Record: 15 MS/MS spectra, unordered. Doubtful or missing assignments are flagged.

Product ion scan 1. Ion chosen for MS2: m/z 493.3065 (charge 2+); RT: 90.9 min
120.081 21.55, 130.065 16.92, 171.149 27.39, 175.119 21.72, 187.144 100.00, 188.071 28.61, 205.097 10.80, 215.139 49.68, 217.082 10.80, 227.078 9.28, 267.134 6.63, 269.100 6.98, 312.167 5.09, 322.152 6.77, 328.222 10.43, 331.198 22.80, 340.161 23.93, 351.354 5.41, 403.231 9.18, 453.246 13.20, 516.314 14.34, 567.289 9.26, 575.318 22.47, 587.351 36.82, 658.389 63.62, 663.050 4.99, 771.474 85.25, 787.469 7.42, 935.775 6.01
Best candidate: TIILEQLR
Certainty: 45%
Runners-up: something else, probability 55%
Peak identities:
| m/z | ion |
|---|---|
| 175.119 | y1 |
| 658.389 | y5 |
| 771.474 | y6 |
| 215.139 | b2 |
| 328.222 | b3 |
| 187.144 | a2 |

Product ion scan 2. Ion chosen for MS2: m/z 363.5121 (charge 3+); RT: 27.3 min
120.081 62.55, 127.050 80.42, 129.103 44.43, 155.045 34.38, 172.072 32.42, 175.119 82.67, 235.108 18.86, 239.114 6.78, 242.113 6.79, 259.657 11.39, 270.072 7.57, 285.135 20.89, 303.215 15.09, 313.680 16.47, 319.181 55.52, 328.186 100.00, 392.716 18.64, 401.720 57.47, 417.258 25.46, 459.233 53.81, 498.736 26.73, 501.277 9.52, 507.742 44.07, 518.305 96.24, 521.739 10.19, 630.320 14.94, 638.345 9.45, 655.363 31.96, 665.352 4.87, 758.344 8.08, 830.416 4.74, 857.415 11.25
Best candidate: unassigned

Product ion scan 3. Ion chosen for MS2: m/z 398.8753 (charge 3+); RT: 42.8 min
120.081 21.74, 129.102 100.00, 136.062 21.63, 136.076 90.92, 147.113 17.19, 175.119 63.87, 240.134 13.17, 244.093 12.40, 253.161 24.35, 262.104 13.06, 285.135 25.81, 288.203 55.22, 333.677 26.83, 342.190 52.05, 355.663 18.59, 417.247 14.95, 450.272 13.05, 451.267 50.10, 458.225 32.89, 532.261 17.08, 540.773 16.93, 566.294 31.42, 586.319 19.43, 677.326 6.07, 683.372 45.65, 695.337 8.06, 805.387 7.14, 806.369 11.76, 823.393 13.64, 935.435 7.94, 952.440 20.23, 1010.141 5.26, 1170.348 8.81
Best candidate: not identified

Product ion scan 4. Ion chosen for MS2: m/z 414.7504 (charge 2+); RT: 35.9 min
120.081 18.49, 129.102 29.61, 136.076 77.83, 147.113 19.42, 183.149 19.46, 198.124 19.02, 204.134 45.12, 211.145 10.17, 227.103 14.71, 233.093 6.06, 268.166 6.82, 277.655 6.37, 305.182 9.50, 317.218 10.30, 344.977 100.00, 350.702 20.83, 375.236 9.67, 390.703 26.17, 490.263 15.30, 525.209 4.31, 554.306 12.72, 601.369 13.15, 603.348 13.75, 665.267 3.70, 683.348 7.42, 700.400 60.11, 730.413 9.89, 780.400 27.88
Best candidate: KPIDSLR
Certainty: 90%
PTMs: none
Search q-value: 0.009
Taxon: Homo sapiens
Peak identities:
| m/z | ion |
|---|---|
| 375.236 | y3 |
| 490.263 | y4 |
| 603.348 | y5 |
| 700.400 | y6 |
| 350.702 | y6^2 |

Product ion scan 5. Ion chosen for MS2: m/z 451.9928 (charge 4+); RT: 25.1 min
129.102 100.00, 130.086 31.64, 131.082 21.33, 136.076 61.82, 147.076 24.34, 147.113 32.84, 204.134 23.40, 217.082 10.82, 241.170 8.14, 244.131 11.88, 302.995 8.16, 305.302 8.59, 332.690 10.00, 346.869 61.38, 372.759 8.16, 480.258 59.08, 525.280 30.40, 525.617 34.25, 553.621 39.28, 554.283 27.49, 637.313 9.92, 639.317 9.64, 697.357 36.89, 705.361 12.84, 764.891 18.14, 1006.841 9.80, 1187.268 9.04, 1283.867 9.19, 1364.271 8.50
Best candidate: no confident match

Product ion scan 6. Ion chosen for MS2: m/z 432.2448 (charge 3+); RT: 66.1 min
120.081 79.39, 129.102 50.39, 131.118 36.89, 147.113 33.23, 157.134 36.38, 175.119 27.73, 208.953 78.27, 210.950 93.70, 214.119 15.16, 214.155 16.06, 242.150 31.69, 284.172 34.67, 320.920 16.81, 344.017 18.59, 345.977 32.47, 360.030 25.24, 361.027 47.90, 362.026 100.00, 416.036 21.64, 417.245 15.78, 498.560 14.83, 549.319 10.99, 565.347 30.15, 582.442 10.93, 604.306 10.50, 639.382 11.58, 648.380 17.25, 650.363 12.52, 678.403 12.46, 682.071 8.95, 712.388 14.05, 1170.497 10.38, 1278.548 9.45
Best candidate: LQIVEM[Oxidation]PLAHK
Certainty: 80%
Runners-up: something else, probability 20%
Peak identities:
| m/z | ion |
|---|---|
| 147.113 | y1 |
| 284.172 | y2 |
| 565.347 | y5 |
| 712.388 | y6 |
| 242.150 | b2 |
| 129.102 | y1-H2O |
| 648.380 | y6-CH4SO |
| 214.155 | a2 |

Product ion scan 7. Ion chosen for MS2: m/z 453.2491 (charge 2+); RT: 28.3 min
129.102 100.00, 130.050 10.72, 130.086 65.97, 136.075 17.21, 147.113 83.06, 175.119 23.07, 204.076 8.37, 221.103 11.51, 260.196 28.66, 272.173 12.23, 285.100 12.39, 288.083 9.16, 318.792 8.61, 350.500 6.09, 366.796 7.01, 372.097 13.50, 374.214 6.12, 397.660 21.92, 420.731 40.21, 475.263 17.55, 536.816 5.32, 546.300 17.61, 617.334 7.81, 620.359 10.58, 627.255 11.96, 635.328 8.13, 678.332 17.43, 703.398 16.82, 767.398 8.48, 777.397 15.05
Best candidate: no reliable match

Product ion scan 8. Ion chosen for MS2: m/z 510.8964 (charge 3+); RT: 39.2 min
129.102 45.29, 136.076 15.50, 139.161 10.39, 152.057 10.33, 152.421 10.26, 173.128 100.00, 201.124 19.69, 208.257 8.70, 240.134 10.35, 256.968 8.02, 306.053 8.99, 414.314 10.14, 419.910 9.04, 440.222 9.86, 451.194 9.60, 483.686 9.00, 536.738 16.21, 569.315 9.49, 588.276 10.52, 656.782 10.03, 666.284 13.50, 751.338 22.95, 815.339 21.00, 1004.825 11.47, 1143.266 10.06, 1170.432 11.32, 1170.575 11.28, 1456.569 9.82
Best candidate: SLEEEKYDM[Oxidation]SGAR
Certainty: 75%
Runners-up: something else, probability 25%
Peak identities:
| m/z | ion |
|---|---|
| 815.339 | y7 |
| 536.738 | y9^2 |
| 201.124 | b2 |
| 588.276 | y6-CH4SO |
| 751.338 | y7-CH4SO |
| 656.782 | y11-H2O^2 |
| 173.128 | a2 |
| 136.076 | imm. Y |

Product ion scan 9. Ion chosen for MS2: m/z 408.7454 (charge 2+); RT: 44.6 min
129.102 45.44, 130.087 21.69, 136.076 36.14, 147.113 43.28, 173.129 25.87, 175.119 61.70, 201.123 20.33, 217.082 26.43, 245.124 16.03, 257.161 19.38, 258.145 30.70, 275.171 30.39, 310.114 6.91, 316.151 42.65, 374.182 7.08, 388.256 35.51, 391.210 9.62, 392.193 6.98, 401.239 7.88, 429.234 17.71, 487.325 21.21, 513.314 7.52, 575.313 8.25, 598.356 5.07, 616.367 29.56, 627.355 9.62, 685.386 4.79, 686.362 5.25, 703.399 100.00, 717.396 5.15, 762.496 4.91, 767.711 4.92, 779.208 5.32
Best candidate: ISEVLQK
Certainty: 98%
PTMs: none
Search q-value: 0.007
Taxon: Homo sapiens
Peak identities:
| m/z | ion |
|---|---|
| 147.113 | y1 |
| 275.171 | y2 |
| 388.256 | y3 |
| 487.325 | y4 |
| 616.367 | y5 |
| 703.399 | y6 |
| 201.123 | b2 |
| 429.234 | b4 |
| 129.102 | y1-H2O |
| 130.087 | y1-NH3 |
| 257.161 | y2-H2O |
| 258.145 | y2-NH3 |
| 598.356 | y5-H2O |
| 685.386 | y6-H2O |
| 173.129 | a2 |
| 401.239 | a4 |
| 217.082 | int. SE |
| 316.151 | int. SEV |

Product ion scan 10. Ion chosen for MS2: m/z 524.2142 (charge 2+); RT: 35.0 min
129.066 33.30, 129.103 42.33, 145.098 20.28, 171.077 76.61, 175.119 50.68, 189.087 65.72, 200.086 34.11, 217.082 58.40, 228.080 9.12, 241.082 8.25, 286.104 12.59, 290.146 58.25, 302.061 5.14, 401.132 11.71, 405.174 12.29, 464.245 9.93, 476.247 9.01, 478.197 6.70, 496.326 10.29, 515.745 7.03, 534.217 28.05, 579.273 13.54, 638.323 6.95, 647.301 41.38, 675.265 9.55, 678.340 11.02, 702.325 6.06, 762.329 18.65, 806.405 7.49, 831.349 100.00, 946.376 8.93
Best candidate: no reliable match

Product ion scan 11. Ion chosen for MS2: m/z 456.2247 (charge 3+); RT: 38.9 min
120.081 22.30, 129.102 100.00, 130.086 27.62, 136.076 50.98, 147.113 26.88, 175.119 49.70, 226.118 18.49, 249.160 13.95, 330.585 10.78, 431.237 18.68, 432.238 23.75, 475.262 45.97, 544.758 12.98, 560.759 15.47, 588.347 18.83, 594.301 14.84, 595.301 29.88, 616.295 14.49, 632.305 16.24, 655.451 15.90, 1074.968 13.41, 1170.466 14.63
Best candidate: no reliable match

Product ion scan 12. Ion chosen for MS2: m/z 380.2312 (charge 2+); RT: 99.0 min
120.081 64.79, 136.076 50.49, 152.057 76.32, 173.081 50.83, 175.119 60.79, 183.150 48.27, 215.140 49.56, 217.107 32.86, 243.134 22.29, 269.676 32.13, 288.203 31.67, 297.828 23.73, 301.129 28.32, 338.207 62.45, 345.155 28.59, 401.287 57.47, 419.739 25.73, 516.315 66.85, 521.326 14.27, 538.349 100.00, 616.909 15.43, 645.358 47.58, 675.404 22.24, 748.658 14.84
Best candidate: GMVALLR
Certainty: 50%
Runners-up: something else, probability 50%
Peak identities:
| m/z | ion |
|---|---|
| 175.119 | y1 |
| 288.203 | y2 |
| 401.287 | y3 |

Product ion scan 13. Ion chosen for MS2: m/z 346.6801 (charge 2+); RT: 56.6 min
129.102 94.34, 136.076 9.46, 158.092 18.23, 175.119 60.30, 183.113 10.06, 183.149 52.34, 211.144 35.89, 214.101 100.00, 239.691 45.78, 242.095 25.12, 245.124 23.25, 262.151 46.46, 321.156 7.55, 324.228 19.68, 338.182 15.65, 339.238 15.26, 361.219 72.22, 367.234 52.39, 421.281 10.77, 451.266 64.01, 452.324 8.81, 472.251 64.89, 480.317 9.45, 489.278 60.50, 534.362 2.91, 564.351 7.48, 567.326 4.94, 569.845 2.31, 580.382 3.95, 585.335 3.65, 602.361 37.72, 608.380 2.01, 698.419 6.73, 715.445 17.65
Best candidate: unidentified

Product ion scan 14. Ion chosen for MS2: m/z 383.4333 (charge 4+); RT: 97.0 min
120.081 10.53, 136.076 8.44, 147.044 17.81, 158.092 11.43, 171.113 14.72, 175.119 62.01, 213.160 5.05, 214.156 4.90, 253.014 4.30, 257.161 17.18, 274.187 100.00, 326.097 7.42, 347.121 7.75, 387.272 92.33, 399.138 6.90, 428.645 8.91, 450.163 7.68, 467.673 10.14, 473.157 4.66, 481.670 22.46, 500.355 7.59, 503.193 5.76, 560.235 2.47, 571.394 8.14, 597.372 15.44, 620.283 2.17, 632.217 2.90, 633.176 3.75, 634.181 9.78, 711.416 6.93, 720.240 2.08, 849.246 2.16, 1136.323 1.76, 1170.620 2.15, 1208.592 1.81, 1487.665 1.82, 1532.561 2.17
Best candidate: no confident match

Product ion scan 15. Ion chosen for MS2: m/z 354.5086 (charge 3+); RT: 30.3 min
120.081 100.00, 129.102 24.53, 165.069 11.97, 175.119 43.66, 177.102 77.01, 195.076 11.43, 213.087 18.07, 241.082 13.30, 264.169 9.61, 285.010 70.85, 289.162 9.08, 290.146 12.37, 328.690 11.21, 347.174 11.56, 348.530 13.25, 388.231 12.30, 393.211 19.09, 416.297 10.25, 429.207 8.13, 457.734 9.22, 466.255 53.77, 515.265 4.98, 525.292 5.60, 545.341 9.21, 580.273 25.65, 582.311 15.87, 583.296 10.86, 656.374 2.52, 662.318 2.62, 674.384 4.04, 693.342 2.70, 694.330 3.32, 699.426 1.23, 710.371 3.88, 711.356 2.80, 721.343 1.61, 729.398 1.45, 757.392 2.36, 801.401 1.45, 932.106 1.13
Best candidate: EEEEELKR
Certainty: 85%
Runners-up: something else, probability 15%
PTMs: none
Peak identities:
| m/z | ion |
|---|---|
| 175.119 | y1 |
| 416.297 | y3 |
| 545.341 | y4 |
| 674.384 | y5 |
| 264.169 | y4-H2O^2 |
| 656.374 | y5-H2O |
| 328.690 | y5-H2O^2 |
| 393.211 | y6-H2O^2 |
| 457.734 | y7-H2O^2 |
| 241.082 | b2-H2O |

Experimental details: Taxonomy: Homo sapiens. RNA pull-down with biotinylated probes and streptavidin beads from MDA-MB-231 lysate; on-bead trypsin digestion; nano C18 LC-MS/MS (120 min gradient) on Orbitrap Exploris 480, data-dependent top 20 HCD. Experimental condition: strain: MDA-MB-231; material: cell lysate; extract: RNA pull-down with biotinylated antisense probe, on-bead tryptic digest. For digestion, trypsin was used. Fragmentation by HCD; spectra measured on Orbitrap Exploris 480.